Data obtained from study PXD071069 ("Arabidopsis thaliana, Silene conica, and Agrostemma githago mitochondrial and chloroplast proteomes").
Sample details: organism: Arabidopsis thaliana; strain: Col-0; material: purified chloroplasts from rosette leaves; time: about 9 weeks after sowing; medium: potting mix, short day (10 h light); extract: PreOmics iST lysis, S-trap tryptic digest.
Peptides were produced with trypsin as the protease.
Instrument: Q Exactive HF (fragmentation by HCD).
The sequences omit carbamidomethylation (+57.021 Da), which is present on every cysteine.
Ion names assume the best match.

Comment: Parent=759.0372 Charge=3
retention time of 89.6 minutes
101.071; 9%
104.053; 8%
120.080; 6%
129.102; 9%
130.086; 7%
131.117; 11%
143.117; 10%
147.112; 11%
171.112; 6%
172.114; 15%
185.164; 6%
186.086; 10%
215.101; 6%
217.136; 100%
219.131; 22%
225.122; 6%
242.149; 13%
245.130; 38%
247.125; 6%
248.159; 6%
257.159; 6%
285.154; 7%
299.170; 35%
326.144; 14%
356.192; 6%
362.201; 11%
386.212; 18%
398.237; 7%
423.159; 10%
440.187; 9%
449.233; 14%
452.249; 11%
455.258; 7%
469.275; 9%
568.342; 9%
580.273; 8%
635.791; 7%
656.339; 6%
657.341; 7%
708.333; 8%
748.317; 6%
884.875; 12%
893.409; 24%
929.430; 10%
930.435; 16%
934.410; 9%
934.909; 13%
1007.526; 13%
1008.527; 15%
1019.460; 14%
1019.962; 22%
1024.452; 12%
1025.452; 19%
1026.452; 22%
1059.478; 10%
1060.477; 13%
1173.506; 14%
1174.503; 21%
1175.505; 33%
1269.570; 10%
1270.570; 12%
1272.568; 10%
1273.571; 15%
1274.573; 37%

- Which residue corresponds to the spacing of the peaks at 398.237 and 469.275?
  Gap: 71.038 | Match: alanine (A) | Residue mass: 71.037

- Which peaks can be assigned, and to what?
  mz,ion
147.112,y1
362.201,y3
449.233,y4
225.122,y4++
580.273,y5
708.333,y6
893.409,y8
1024.452,y9
171.112,b2
299.170,b3
398.237,b4
469.275,b5
568.342,b6
1007.526,b12
129.102,y1-H2O
130.086,y1-NH3
257.159,y2-H2O
452.249,b5-NH3
143.117,a2
285.154,internal GQV
326.144,internal PGGN
356.192,internal GQVA
101.071,Imm-Q
104.053,Imm-M
120.080,Imm-F
1008.527,b12 iso1

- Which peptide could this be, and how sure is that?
  IGQVAVGGPGGNPFMGQQMSSQK (prob. 0.99)
Likely interfering peptide: MIVDEGSEGFGFTK [z=2] - b2 245.130, y2 248.159, y6 656.339, y9 929.430, y11 1173.506, y12 1272.568